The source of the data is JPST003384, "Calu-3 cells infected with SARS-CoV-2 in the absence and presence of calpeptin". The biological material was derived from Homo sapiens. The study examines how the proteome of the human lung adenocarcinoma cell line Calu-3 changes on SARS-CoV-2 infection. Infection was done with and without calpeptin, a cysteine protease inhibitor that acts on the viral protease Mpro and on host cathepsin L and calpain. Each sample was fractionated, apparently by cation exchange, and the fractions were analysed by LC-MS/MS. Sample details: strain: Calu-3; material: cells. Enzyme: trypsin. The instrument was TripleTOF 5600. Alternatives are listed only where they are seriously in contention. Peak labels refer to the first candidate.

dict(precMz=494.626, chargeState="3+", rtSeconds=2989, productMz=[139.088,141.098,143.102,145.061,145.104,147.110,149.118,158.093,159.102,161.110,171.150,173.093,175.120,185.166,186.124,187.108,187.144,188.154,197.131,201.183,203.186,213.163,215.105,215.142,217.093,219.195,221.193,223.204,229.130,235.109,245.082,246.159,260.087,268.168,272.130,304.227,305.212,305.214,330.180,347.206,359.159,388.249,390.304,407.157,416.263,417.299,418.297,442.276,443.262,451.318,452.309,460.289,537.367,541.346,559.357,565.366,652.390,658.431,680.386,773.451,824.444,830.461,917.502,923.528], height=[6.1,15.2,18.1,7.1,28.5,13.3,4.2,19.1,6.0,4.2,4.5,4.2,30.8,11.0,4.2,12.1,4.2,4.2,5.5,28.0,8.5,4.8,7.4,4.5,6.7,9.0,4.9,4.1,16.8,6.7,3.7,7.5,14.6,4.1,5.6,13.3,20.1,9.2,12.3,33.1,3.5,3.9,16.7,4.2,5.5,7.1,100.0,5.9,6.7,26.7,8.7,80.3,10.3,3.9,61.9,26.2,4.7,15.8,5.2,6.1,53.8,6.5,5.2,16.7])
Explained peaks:
mz,ion
175.120,y1
246.159,y2
347.206,y3
460.289,y4
559.357,y5
658.431,y6
773.451,y7
830.461,y8
917.502,y9
418.297,b1
565.366,b2
652.390,b3
824.444,b5
923.528,b6
158.093,y1-17
229.130,y2-17
330.180,y3-17
442.276,y4-18
443.262,y4-17
541.346,y5-18
390.304,a1
537.367,a2
145.061,internal-SG
173.093,internal-TA
235.109,internal-FS
260.087,internal-SGD
359.159,internal-SGDV
407.157,internal-FSGD
305.214,whole tag
Top candidate: (itraq8)-LFSGDVVLTAR (confidence 99%)
Modified residues: an iTRAQ 8-plex tag on the N-terminus; Chemical formula: C60[13C]7H112N17[15N]O19; Theoretical neutral mass: 1480.8556 Da; Backbone bonds with an ion: 10 of 10; Observed mass: 1480.856 Da